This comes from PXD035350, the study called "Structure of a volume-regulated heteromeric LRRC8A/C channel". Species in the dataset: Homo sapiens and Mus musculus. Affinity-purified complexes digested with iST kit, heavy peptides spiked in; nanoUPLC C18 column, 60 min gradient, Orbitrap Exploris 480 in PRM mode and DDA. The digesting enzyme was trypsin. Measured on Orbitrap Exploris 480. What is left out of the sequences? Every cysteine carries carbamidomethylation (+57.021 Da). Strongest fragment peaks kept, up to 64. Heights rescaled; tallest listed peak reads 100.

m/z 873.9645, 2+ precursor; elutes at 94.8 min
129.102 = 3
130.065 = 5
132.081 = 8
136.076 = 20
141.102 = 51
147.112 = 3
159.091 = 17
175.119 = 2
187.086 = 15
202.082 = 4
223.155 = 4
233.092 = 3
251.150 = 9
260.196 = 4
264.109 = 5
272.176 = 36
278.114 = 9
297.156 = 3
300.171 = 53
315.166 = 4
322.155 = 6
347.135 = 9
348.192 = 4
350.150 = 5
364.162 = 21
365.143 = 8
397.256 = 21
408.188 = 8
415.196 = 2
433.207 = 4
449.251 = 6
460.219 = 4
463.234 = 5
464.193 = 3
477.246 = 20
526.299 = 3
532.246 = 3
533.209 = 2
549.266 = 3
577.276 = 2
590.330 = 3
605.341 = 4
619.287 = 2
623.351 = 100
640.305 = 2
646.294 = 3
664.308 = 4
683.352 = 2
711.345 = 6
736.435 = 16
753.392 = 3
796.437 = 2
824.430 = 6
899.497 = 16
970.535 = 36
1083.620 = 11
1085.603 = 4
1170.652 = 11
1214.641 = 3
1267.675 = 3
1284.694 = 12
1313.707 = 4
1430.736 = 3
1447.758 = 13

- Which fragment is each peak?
  147.112 y1 +K | 260.196 y2 +I | 397.256 y3 +H | 526.299 y4 +E | 623.351 y5 +P | 736.435 y6 +I | 899.497 y7 +Y | 970.535 y8 +A | 1083.620 y9 +I | 1170.652 y10 +S | 1284.694 y11 +N | 1447.758 y12 +Y | 300.171 b2 +LW | 463.234 b3 +Y | 577.276 b4 +N | 664.308 b5 +S | 129.102 y1-H2O | 605.341 y5-H2O | 1267.675 y11-NH3 | 1430.736 y12-NH3 | 646.294 b5-H2O | 272.176 a2 | 202.082 int(NS) | 223.155 int(HI-CO) | 251.150 int(HI) | 278.114 int(YN) | 297.156 int(NSI-H2O) | 315.166 int(NSI) | 322.155 int(WY-CO) | 347.135 int(YNS-H2O) | 348.192 int(IAY) | 350.150 int(WY) | 364.162 int(PEH) | 365.143 int(YNS) | 464.193 int(WYN) | 477.246 int(IPEH) | 136.076 imm(Y) | 159.091 imm(W)

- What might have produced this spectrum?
  LWYNSIAYIPEHIK
Chance of being right: 0.99

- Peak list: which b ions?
  b2, b3, b4 and b5.